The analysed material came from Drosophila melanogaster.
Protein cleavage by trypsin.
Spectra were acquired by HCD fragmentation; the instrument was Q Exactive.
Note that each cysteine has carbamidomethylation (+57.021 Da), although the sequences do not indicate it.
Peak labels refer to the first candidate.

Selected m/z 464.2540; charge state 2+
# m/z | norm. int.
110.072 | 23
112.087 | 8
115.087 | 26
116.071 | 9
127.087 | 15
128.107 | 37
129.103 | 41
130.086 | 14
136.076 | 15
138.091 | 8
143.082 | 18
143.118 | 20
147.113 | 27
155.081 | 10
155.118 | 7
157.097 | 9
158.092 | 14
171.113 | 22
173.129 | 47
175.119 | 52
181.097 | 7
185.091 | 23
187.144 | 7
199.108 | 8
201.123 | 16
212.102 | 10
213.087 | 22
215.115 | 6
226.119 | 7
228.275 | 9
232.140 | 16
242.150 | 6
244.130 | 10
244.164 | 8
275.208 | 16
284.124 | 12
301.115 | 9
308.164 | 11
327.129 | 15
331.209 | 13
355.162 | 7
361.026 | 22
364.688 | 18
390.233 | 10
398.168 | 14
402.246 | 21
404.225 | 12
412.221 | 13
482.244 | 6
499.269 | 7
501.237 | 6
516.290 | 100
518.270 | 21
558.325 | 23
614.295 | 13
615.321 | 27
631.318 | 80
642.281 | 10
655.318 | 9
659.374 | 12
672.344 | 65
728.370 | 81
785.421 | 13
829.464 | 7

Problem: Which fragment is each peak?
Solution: y6 at 672.344 | y1 at 175.119 | y5 at 615.321 | a2 at 115.087 | y4 at 518.270 | b2 at 143.082 | y1-17 at 158.092 | y7 at 785.421 | y3 at 404.225 | y5(2+) at 308.164 | y6-17 at 655.318 | R-17 immonium at 112.087 | internal ALG at 242.150 | y4-17 at 501.237

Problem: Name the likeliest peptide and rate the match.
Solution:
1) AALGPNQTR 99%

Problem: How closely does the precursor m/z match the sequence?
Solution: theoretical_mz=464.2540; error=+0.1 ppm.

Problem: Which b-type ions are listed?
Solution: b2.

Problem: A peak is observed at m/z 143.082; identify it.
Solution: That peak, m/z 143.082, is b2: the first 2 residues (AA), charge 1+.

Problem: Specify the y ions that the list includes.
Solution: y1, y3, y4, y5, y6 and y7.